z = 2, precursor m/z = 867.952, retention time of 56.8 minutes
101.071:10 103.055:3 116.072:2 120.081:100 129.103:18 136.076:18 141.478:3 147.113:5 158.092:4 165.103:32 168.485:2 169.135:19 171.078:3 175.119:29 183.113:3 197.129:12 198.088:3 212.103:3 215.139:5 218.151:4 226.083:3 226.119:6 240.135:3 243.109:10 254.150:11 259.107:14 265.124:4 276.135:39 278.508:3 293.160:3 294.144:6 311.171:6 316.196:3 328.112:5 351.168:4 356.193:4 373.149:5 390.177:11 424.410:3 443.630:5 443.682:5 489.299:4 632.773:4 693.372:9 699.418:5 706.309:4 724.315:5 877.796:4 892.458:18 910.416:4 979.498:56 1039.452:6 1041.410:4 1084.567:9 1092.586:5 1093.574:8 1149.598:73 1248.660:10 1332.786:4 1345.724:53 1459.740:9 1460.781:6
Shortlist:
1) FQNPVGLSAQGSNLFR: almost certain, 99%
Modifications: none
Elemental formula: C77H119N23O23
Monoisotopic mass: 1733.8849 Da
Bonds covered: 9 of 15
Protein match: Flagellar basal-body rod protein FlgG (HMPREF9195_02218, A0AA87TE15)
Order taken from the database: F1-Q2, A9-Q10, G11-F15
Annotation: y1 = 175.119 | y6 = 693.372 | y8 = 892.458 | y9 = 979.498 | y10 = 1092.586 | y11 = 1149.598 | y12 = 1248.660 | y13 = 1345.724 | y14 = 1459.740 | b2 = 276.135 | b3 = 390.177 | y1-NH3 = 158.092 | b2-NH3 = 259.107 | b3-NH3 = 373.149 | int. PV-CO = 169.135 | int. PV = 197.129 | int. NP = 212.103 | int. QN = 243.109 | int. PVG = 254.150 | int. NPV = 311.171 | Imm-Q = 101.071 | Imm-F = 120.081

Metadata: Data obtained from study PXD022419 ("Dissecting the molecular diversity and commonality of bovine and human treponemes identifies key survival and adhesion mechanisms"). Enzyme: trypsin. Instrument used: Q Exactive.